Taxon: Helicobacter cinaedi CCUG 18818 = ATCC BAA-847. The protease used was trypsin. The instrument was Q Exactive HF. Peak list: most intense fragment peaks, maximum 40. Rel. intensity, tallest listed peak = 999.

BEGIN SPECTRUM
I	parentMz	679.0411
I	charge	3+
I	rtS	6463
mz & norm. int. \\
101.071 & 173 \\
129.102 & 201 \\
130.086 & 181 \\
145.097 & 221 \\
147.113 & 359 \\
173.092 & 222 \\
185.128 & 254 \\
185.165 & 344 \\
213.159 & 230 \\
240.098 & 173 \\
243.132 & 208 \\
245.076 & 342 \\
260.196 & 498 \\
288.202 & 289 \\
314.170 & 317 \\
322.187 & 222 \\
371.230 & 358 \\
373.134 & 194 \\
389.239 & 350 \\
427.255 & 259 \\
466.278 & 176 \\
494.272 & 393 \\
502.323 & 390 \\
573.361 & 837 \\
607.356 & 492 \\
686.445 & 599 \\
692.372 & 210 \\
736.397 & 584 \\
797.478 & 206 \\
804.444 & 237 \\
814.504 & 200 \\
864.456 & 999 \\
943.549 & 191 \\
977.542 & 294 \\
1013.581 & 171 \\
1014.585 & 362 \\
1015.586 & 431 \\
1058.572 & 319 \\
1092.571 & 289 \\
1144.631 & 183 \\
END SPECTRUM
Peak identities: 101.071 immonium Q; 129.102 y(1)-18; 130.086 y(1)-17; 145.097 a(2); 147.113 y(1); 173.092 b(2); 185.128 int. IA; 243.132 int. IE; 245.076 int. DE; 260.196 y(2); 314.170 int. AIE; 322.187 int. IAH; 371.230 y(3)-18; 373.134 int. DEQ; 389.239 y(3); 427.255 int. LAIE; 466.278 a(5); 494.272 b(5); 502.323 y(4); 573.361 y(5); 607.356 b(6); 686.445 y(6); 736.397 b(7); 797.478 y(7)-17; 814.504 y(7); 864.456 b(8); 943.549 y(8); 977.542 b(9); 1058.572 y(9); 1092.571 b(10)
Peptide call: ATIAHIEQIDEQLAIEIK - near certain
Error: +0.9 ppm
Intensity explained: 80%
Cleavages seen: 14 of 17
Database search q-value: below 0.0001
Protein: Flagellar motor switch protein FliG (fliG, A0AAI8MLL3)
Protein's organism: Helicobacter cinaedi
Neutral mass: 2034.101 Da
Residues the ladder does not order: A1-T2, I3-H5